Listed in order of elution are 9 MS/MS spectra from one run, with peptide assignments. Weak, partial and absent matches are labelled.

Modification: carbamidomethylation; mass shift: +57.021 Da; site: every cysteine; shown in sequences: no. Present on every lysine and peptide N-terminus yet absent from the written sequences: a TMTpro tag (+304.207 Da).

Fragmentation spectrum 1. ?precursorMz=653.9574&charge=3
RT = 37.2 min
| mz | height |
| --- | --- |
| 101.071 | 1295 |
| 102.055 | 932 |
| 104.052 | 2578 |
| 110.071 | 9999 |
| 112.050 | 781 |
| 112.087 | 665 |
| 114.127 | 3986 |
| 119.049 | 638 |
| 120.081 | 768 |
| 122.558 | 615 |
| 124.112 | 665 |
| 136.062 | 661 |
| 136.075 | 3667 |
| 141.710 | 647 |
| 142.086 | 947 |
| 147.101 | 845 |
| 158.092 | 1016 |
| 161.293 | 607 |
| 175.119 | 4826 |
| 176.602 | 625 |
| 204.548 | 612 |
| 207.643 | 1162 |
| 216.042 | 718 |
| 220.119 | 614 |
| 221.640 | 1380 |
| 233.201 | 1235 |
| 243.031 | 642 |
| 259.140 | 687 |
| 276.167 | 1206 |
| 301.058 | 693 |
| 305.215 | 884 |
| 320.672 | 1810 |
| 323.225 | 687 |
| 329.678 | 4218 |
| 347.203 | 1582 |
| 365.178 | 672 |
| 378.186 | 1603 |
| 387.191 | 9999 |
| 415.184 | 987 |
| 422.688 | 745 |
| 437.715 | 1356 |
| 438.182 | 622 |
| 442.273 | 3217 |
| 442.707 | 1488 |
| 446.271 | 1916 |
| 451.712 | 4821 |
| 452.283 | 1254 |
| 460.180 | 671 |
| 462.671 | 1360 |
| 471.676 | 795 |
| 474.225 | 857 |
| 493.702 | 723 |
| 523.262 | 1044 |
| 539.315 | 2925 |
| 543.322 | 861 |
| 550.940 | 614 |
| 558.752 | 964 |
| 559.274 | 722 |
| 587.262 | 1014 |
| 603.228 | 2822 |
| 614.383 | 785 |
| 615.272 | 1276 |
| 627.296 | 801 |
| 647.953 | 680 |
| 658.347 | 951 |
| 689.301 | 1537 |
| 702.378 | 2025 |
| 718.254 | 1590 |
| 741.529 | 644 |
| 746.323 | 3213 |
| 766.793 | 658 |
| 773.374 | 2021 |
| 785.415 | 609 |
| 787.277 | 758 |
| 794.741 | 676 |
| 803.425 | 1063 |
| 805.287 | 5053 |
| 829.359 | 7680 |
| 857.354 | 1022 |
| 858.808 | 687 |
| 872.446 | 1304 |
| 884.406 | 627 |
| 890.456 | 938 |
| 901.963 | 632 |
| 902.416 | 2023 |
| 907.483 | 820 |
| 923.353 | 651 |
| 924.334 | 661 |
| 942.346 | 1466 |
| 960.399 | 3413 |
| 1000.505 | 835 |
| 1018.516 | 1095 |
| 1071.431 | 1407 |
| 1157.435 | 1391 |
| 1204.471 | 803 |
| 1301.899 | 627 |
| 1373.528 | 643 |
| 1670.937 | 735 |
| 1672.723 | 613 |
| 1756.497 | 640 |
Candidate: FSYTSQHSDY[+79.9663]GQR
Estimated confidence: secure, 99%
Other contenders: none in contention
Fragment ions: immonium H (110.071), y(6) (805.287), y(1) (175.119), immonium Y (136.075), b(2) (539.315), y(4) (603.228), b(3) (702.378), y(5) (718.254), y(7) (942.346), y(9) (1157.435), y(7)-H2O++ (462.671), b(5)-H2O (872.446), immonium Q (101.071), b(1) (452.283), b(6) (1018.516), b(4) (803.425), y(1)-NH3 (158.092), b(5) (890.456), whole tag (305.215), b(6)-H2O (1000.505), y(7)++ (471.676), immonium F (120.081), y(6)-H2O (787.277), immonium Y(ph) (216.042), prec-H2O+++ (647.953), immonium R-NH3 (112.087), y(7)-H2O (924.334), b(4)-H2O (785.415)

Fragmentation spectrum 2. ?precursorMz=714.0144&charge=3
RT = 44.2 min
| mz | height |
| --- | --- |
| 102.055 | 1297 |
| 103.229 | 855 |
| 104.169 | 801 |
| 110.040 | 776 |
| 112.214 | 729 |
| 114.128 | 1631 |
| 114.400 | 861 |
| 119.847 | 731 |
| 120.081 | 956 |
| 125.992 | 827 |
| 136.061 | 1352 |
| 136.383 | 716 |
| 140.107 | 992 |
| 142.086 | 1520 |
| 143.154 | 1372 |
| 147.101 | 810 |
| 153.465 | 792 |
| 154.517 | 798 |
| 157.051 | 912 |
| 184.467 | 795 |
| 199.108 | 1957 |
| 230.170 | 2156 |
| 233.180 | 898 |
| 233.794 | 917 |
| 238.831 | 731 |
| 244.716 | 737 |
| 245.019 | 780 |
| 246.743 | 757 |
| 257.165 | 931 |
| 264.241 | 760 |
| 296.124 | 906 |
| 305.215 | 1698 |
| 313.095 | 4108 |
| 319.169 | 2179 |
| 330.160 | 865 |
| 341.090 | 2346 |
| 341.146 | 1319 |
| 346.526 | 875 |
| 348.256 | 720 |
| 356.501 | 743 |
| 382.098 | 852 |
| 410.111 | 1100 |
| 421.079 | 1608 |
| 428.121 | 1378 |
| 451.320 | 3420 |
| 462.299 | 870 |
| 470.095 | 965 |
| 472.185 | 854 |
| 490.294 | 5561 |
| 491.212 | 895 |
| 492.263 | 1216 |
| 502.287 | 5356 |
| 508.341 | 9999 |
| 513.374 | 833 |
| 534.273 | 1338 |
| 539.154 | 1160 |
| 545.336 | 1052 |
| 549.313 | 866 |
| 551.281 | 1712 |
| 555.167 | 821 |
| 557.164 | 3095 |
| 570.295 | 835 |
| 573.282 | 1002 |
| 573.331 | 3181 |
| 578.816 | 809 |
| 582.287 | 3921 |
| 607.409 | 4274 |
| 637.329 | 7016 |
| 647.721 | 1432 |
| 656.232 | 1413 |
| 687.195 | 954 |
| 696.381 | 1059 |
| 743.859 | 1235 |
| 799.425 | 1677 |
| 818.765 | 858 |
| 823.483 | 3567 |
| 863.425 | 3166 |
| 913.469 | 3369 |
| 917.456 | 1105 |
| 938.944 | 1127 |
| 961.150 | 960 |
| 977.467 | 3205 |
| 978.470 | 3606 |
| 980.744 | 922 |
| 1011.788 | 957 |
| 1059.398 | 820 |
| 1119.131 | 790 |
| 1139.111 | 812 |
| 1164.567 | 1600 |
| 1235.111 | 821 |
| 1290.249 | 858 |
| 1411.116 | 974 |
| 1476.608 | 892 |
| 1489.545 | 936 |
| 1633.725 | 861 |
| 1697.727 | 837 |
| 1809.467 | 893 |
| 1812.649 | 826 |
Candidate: GQM[+15.9949]PENPY[+79.9663]SEVGK
Estimated confidence: secure, 99%
Other contenders: none in contention
Fragment ions: y(2) (508.341), b(3) (637.329), b(2) (490.294), y(3) (607.409), y(7)++ (582.287), b(6) M+1 (978.470), y(5) (823.483), y(1) (451.320), b(6)-CH4SO (913.469), b(6) (977.467), b(3)-CH4SO (573.331), b(5) (863.425), PY[+79.9663]SE internal (557.164), whole tag (305.215), b(5)-CH4SO (799.425), PY[+79.9663]SEV internal (656.232), PY[+79.9663]S internal (428.121), PEN internal (341.146), immonium E (102.055), PY[+79.9663]S-H2O internal (410.111), y(7)-H2O++ (573.282), a(2) (462.299), y(11)-NH3 (1633.725)

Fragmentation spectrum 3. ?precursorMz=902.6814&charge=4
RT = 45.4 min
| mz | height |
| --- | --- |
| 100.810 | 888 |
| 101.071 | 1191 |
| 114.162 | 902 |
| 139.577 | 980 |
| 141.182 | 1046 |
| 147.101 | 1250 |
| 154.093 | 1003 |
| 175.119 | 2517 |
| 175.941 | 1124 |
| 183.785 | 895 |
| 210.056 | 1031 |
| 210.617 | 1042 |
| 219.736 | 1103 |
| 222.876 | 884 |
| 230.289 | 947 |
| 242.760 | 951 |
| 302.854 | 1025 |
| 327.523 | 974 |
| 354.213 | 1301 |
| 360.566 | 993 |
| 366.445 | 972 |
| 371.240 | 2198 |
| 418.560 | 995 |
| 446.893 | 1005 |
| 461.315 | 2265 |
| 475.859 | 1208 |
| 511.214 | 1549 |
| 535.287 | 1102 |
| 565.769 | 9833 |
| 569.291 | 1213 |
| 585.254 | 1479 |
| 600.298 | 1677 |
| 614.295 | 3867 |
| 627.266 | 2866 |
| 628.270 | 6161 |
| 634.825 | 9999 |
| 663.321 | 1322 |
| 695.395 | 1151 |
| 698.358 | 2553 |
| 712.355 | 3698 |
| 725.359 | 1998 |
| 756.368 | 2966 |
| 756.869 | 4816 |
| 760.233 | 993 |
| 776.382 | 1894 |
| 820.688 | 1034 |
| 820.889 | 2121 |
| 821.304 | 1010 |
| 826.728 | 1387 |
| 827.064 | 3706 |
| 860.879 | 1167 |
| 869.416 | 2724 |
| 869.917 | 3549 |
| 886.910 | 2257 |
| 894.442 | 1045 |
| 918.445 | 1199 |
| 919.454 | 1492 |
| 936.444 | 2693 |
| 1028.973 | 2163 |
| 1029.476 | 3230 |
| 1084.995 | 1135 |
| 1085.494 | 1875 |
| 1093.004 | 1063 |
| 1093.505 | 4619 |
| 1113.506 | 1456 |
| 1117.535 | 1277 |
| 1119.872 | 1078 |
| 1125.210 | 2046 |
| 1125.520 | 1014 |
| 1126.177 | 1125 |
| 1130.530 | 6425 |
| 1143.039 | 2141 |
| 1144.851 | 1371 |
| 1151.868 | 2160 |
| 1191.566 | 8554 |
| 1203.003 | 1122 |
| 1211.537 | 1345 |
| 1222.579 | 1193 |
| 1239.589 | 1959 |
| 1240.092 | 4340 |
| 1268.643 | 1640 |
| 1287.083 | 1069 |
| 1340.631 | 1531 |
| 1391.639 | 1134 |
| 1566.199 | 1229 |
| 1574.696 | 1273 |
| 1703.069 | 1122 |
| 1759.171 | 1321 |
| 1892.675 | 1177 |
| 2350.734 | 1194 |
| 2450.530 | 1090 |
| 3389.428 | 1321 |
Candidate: RPQY[+79.9663]SNPPVQGEVMEGADNQGAGEQGRPVR
Estimated confidence: probable, 90%
Other contenders: none in contention
Fragment ions: y(12)++ (634.825), b(6)++ (565.769), b(6) (1130.530), y(15)++ M+1 (756.869), y(24)++ M+1 (1240.092), b(7)++ (614.295), y(24)+++ M+1 (827.064), b(9)++ (712.355), b(12)++ M+1 (869.917), y(20)++ M+1 (1029.476), y(15)++ (756.368), b(12)++ (869.416), y(1) (175.119), b(1) (461.315), y(3) (371.240), y(20)++ (1028.973), y(16)++ (820.889), y(24)++ (1239.589), b(10)++ (776.382), y(12) (1268.643), b(6)-NH3 (1113.506), y(24)+++ (826.728), y(3)-NH3 (354.213), y(11)-NH3++ (569.291), immonium Q (101.071), y(6)-NH3 (695.395), y(21)++ (1093.004)

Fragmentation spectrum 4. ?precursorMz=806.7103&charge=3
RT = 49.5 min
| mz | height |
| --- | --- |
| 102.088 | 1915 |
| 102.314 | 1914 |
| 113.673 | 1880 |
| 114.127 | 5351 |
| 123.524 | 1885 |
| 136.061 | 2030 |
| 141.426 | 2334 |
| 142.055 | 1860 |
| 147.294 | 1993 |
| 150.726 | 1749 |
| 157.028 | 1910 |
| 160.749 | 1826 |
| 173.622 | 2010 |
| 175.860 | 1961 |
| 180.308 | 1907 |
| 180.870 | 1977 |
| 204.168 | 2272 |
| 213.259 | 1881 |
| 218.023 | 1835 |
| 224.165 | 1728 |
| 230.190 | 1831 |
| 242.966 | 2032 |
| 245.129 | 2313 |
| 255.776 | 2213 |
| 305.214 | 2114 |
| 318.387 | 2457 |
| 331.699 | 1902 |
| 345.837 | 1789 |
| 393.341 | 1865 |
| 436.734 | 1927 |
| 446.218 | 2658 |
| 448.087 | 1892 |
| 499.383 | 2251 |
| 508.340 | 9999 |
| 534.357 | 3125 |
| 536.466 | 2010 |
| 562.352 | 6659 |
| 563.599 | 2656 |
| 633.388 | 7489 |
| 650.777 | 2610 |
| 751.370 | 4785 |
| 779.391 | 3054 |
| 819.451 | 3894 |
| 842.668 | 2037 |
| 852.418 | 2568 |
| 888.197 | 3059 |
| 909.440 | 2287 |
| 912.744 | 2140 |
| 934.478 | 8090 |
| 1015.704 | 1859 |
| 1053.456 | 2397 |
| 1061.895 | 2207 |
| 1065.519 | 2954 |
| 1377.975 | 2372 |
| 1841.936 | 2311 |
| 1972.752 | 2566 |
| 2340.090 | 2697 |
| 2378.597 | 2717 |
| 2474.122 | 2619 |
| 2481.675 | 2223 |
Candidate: TGVAGEDMQDNSGTY[+79.9663]GK
Estimated confidence: secure, 99%
Other contenders: none in contention
Fragment ions: y(2) (508.340), b(7) (934.478), b(4) (633.388), b(3) (562.352), y(3) (751.370), b(6) (819.451), a(3) (534.357), b(8) (1065.519), y(5)-H2O++ (446.218), y(4) (852.418), y(5) (909.440), whole tag (305.214)

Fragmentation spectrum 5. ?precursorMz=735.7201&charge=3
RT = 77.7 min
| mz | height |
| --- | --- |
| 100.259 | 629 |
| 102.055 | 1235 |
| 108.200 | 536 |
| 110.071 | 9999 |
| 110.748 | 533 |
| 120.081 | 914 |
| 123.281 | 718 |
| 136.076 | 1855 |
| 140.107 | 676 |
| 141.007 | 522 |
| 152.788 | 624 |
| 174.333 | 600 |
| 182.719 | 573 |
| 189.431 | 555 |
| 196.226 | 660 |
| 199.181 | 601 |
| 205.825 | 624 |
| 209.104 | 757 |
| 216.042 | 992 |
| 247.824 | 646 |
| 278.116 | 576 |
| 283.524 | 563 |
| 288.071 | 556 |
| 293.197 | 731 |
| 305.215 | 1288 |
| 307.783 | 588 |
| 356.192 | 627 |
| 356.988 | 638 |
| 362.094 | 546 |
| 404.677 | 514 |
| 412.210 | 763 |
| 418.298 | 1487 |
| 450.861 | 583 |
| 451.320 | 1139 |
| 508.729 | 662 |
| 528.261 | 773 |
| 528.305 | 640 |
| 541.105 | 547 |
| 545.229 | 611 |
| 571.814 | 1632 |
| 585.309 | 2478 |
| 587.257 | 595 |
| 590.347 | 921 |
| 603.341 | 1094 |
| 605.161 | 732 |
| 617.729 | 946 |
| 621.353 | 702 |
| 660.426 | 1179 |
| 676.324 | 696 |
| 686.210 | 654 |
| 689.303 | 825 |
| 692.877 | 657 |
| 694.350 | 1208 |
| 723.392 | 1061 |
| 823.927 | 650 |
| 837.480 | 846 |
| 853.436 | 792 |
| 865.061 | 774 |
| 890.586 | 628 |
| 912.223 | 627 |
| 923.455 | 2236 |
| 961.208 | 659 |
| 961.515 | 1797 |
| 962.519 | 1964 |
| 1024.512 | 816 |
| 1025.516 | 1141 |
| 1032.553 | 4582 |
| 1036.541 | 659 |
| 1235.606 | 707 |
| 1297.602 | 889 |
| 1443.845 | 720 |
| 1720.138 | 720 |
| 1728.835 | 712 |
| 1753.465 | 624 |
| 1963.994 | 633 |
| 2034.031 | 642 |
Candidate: LLEGEDAHLTQY[+79.9663]K
Estimated confidence: secure, 99%
Other contenders: none in contention
Fragment ions: immonium H (110.071), b(7) (1032.553), b(8)++ (585.309), y(4) (923.455), b(6) M+1 (962.519), immonium Y (136.076), b(6) (961.515), b(1) (418.298), whole tag (305.215), immonium E (102.055), y(2) (694.350), b(3) (660.426), y(1) (451.320), immonium Y(ph) (216.042), y(5) (1036.541)

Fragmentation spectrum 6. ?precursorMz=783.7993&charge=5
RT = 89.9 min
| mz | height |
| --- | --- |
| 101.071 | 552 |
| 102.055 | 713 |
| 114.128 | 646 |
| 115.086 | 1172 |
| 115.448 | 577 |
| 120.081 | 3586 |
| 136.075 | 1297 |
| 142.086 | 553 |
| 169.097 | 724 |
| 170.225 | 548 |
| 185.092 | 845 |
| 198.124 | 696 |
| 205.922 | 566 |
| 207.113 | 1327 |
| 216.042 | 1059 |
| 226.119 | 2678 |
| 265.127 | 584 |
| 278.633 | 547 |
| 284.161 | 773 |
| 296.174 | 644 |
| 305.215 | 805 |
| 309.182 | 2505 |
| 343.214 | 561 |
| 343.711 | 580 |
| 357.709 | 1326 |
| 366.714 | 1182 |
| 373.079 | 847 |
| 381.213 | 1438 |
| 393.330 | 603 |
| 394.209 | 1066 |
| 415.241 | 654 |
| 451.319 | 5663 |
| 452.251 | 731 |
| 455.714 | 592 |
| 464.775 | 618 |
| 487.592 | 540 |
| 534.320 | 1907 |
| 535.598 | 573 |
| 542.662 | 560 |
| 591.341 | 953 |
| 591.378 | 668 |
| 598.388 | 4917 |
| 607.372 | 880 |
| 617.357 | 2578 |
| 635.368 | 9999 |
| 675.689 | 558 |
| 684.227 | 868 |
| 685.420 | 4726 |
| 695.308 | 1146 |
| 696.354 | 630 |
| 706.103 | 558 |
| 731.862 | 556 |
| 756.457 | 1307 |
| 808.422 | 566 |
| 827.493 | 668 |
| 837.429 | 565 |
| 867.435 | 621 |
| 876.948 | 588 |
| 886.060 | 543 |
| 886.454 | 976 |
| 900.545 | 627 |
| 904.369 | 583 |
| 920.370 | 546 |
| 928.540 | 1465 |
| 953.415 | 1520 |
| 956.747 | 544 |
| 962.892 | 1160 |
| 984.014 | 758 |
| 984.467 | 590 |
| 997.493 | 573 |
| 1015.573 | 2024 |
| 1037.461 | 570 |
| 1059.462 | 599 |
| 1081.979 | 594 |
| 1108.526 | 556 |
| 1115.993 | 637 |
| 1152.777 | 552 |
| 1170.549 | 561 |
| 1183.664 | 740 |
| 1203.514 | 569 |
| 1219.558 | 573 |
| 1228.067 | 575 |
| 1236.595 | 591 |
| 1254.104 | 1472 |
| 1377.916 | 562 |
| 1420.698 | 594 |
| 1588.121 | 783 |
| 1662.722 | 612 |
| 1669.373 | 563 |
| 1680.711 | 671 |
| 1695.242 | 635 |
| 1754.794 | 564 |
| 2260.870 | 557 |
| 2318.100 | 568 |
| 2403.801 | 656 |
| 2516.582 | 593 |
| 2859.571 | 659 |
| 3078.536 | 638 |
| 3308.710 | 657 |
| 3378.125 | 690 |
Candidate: TQTPPVSPAPQPTEERLPSSPVY[+79.9663]EDAASFK
Estimated confidence: favoured, 70%
Other contenders: TQTPPVSPAPQPTEERLPSS[+79.9663]PVYEDAASFK, outside chance, 15%
The site of the modification is ambiguous.
Fragment ions under the best match: b(3) (635.368), y(1) (451.319), y(2) (598.388), y(3) (685.420), immonium F (120.081), PQ internal (226.119), b(3)-H2O (617.357), b(7) (1015.573), b(2) (534.320), y(19)++ (1254.104), b(6) (928.540), PPVS internal (381.213), y(4) (756.457), immonium Y (136.075), PAPQ internal (394.209), immonium Y(ph) (216.042), a(3) (607.372), PVY[+79.9663]ED internal (684.227), Y[+79.9663]E internal (373.079), SP internal (185.092), whole tag (305.215), PVS internal (284.161), b(9) (1183.664), PVSPA internal (452.251), PA internal (169.097), immonium E (102.055), PQ-CO internal (198.124), y(5) (827.493), a(6) (900.545), y(3)++ (343.214), immonium Q (101.071)

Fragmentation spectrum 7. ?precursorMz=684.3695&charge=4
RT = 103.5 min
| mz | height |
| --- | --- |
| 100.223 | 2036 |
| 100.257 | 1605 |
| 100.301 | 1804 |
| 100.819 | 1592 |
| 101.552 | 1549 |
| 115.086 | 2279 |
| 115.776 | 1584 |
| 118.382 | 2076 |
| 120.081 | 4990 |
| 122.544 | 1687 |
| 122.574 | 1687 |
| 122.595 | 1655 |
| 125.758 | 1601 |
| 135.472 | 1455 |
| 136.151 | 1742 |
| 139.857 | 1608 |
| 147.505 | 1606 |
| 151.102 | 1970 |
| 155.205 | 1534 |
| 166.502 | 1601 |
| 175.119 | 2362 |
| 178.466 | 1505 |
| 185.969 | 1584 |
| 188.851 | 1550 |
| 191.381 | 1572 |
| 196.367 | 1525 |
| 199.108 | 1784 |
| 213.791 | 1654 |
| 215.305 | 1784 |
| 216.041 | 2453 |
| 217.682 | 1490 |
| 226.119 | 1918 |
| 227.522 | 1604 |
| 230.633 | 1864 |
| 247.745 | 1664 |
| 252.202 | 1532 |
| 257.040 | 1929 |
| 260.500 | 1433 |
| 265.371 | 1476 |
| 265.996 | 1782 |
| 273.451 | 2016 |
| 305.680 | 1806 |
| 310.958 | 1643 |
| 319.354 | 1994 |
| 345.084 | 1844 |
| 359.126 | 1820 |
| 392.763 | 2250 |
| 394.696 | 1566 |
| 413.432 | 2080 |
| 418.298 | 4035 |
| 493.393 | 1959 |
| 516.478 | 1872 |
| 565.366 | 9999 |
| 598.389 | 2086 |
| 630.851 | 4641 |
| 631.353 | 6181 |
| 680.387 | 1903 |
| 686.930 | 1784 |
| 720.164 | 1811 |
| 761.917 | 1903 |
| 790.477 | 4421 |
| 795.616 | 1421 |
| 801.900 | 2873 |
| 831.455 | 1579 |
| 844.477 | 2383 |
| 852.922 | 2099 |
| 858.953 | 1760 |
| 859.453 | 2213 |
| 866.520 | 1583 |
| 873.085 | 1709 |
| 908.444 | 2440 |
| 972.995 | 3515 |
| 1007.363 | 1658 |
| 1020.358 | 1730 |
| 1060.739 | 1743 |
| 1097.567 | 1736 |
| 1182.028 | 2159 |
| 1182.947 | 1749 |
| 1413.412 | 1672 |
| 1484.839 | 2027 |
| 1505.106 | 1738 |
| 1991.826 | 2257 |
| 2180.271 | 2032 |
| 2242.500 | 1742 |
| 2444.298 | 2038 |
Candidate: LFPQLQTY[+79.9663]VPYRPHPPQLR
Estimated confidence: probable, 85%
Other contenders: none in contention
Fragment ions: b(2) (565.366), y(10)++ M+1 (631.353), immonium F (120.081), y(10)++ (630.851), b(4) (790.477), b(1) (418.298), y(15)++ (972.995), y(12)++ (801.900), immonium Y(ph) (216.041), y(7) (844.477), y(1) (175.119), y(11)++ (680.387)

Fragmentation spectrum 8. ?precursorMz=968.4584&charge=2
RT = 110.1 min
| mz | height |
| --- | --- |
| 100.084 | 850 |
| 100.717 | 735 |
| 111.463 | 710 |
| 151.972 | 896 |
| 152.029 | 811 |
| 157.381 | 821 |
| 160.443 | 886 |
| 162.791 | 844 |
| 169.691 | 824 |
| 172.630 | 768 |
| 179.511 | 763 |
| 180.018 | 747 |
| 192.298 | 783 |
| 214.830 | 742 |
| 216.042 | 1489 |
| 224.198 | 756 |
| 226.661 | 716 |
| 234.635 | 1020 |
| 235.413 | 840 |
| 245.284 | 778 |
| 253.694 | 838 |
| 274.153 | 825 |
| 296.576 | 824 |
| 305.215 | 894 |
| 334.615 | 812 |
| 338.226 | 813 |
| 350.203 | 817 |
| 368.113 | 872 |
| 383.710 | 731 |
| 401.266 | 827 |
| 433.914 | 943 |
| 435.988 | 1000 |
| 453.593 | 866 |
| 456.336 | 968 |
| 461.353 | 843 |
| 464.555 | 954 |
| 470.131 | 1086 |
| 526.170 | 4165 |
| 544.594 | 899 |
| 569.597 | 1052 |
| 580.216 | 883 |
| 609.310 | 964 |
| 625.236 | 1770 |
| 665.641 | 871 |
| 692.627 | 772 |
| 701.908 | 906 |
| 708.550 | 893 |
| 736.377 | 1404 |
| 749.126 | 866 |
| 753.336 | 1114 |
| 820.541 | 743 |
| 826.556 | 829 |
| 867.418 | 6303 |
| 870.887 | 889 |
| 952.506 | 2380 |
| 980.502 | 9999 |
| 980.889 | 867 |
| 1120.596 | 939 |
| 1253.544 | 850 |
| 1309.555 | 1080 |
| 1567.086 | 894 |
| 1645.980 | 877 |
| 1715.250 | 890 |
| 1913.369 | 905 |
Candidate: TGDTGMLPANY[+79.9663]VEAI
Estimated confidence: uncertain, 60%
Other contenders: none in contention
Fragment ions: b(7) (980.502), b(6) (867.418), PANY[+79.9663] internal (526.170), a(7) (952.506), PANY[+79.9663]V internal (625.236), immonium Y(ph) (216.042), b(5) (736.377), whole tag (305.215)

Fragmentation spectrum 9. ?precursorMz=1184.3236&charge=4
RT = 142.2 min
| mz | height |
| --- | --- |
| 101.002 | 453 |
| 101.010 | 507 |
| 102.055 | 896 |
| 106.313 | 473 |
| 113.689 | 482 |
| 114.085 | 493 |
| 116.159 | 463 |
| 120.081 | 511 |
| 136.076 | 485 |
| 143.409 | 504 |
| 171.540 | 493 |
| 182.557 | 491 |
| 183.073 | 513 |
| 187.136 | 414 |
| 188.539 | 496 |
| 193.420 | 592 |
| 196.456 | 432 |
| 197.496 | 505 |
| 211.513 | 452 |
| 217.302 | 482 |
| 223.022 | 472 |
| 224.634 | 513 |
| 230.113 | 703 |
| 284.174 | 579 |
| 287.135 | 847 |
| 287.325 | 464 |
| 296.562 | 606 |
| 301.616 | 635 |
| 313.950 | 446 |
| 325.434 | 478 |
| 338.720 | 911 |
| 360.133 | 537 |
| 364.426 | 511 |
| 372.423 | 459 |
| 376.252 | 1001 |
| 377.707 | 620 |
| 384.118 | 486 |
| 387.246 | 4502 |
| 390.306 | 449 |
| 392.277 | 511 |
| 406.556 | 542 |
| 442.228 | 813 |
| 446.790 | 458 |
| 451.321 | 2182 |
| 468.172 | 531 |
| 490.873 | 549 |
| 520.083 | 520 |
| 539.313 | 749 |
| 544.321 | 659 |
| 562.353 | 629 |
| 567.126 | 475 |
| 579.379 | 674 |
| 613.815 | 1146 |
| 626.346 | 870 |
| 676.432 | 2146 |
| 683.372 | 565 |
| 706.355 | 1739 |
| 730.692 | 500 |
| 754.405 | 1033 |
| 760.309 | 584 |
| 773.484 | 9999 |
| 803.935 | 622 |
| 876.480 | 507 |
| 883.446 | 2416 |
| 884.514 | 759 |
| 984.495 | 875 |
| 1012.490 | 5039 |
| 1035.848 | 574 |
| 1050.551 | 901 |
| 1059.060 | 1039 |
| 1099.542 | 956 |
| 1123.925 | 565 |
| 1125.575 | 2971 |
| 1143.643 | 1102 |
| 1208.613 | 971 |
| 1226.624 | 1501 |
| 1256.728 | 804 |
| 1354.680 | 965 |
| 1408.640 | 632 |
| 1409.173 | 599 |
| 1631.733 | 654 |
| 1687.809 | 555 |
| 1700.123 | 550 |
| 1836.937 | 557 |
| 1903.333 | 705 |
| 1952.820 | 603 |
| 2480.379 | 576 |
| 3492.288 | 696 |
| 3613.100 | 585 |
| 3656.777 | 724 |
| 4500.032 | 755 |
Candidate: AYSQEEITQGFEETGDTLY[+79.9663]APYSTHFQLQNQPPQK
Estimated confidence: favoured, 70%
Other contenders: AYSQEEITQGFEETGDTLYAPY[+79.9663]STHFQLQNQPPQK, outside chance, 10%; AYSQEEITQGFEETGDT[+79.9663]LYAPYSTHFQLQNQPPQK, outside chance, 5%; AYSQEEITQGFEETGDTLYAPYST[+79.9663]HFQLQNQPPQK, outside chance, 5%
The site of the modification is ambiguous.
Fragment ions under the best match: y(4) (773.484), b(6) (1012.490), y(4)++ (387.246), b(7) (1125.575), b(5) (883.446), y(1) (451.321), y(3) (676.432), b(8) (1226.624), y(7) (1143.643), y(15)++ (1059.060), b(4) (754.405), b(1) (376.252), b(8)-H2O (1208.613), b(9) (1354.680), y(3)++ (338.720), y(15)-NH3++ (1050.551), immonium E (102.055), a(6) (984.495), b(3) (626.346), TQG internal (287.135), y(8) (1256.728), y(5)-NH3 (884.514), b(2) (539.313), TQ internal (230.113), y(2) (579.379), y(2)-NH3 (562.353), y(21)++ (1409.173), b(12) (1687.809), immonium F (120.081), y(12)-H2O++ (876.480), immonium Y (136.076)

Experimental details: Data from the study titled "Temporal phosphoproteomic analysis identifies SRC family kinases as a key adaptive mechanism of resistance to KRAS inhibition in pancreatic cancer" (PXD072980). organism=Homo sapiens. Recorded for this sample: strain: SU.86.86; material: pancreatic cancer cells. The digest was prepared with trypsin. Data were collected with HCD fragmentation on Orbitrap Exploris 480.